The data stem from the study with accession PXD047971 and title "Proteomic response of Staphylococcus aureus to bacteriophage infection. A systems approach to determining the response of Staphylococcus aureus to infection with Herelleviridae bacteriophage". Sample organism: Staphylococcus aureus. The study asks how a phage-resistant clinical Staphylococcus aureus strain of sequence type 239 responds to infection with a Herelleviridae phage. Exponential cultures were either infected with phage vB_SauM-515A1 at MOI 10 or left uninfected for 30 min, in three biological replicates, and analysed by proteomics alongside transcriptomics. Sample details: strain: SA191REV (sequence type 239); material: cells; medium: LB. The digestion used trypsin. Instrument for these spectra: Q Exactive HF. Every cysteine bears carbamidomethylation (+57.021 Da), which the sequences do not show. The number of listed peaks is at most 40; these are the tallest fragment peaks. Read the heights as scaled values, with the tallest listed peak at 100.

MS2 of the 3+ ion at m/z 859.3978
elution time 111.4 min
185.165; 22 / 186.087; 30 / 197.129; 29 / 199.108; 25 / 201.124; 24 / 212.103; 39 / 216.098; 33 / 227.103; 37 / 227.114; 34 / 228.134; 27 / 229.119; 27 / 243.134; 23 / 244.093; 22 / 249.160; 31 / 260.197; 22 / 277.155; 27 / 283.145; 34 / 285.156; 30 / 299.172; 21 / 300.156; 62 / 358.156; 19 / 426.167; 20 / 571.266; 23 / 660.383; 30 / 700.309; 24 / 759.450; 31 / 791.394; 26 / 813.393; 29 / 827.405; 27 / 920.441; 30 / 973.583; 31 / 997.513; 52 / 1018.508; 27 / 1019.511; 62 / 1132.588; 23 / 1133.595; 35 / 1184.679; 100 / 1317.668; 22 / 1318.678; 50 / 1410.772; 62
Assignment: YFDQDAFLSQSGQLYLEAAAMAH
Match confidence: high, 90%
Molecular formula: C116H166N28O37S | Explained intensity: 14% | From protein: Asparagine--tRNA ligase (asnS, P67571) | Protein positions: 173-195 | Measured neutral mass: 2575.172 Da
Fragment annotation: 227.11 y2; 283.15 a2; 358.16 y3; 426.17 b3; 571.27 y6; 700.31 y7; 813.39 y8